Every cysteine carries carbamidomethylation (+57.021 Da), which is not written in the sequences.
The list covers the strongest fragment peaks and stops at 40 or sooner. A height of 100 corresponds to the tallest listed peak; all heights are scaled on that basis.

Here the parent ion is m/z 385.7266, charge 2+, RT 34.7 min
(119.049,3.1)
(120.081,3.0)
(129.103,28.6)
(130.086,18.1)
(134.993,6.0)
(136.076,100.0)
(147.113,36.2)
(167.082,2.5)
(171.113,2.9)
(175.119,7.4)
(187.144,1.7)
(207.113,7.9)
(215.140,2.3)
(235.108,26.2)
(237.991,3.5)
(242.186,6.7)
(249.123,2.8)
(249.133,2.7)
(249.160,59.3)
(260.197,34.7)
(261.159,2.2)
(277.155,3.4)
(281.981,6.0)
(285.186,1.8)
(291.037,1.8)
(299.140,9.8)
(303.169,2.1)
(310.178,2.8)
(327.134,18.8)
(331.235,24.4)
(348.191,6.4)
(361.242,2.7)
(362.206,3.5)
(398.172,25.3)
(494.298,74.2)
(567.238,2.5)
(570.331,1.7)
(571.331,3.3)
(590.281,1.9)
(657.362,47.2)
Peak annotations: 147.113 y1, 260.197 y2, 331.235 y3, 494.298 y4, 657.362 y5, 277.155 b2, 129.103 y1-H2O, 130.086 y1-NH3, 242.186 y2-H2O, 249.160 a2, 207.113 int YA-CO, 235.108 int YA, 299.140 int YY-CO, 327.134 int YY, 348.191 int YAL, 398.172 int YYA, 136.076 immonium Y
Best candidate: LYYALK, 0.99
Mods: none
Calculated monoisotopic mass: 769.4374 Da
Error: +1.6 ppm
Protein: Chaperonin-containing T-complex member BBS12 (BBS12, Q6ZW61)

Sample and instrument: Sample source (organism): Homo sapiens. Enzyme: trypsin. Fragmented using HCD.